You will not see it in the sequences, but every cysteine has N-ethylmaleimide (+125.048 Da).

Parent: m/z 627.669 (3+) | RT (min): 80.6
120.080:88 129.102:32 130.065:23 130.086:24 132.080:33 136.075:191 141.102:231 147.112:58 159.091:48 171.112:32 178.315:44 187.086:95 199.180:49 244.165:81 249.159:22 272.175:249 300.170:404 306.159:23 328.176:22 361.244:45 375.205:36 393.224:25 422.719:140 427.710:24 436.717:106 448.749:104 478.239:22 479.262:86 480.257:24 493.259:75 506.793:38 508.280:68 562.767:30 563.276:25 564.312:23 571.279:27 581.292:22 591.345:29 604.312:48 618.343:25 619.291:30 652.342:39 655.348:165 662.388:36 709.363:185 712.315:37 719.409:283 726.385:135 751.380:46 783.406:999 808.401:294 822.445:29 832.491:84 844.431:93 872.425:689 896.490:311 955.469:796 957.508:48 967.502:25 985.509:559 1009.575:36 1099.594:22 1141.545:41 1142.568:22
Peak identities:
- immonium F, 120.08
- a2, 129.10
- y1-NH3, 130.09
- immonium Y, 136.08
- y1, 147.11
- LG internal, 171.11
- y5^2+, 328.18
- y3, 361.24
- b4, 393.22
- b9-H2O^2+, 427.71
- b9^2+, 436.72
- y8^2+, 448.75
- b5, 480.26
- b10^2+, 493.26
- y4, 508.28
- b7, 652.34
- y5, 655.35
- y6-CH4SO, 662.39
- b8, 709.36
- y7-CH4SO, 719.41
- y6, 726.39
- y7, 783.41
- y8-CH4SO, 832.49
- a9, 844.43
- b9, 872.43
- y8, 896.49
- b10-H2O, 967.50
- b10, 985.51
- y9, 1009.58
Best match: GVVHSTAGYLLGAFM(ox)TLK
Match confidence: 0.99
Elemental formula: C86H137N21O24S
Monoisotopic mass: 1879.9866 Da
Neutral mass: 1879.985 Da

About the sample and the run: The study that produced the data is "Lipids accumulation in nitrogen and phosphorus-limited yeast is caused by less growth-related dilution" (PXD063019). Organisms in this study: Yarrowia lipolytica and Rhodotorula toruloides. Sample conditions: strain: IFO0880; material: cells; method: label-free data-dependent acquisition, Orbitrap Fusion Lumos. Protease for the digest: trypsin. The data were collected using HCD fragmentation.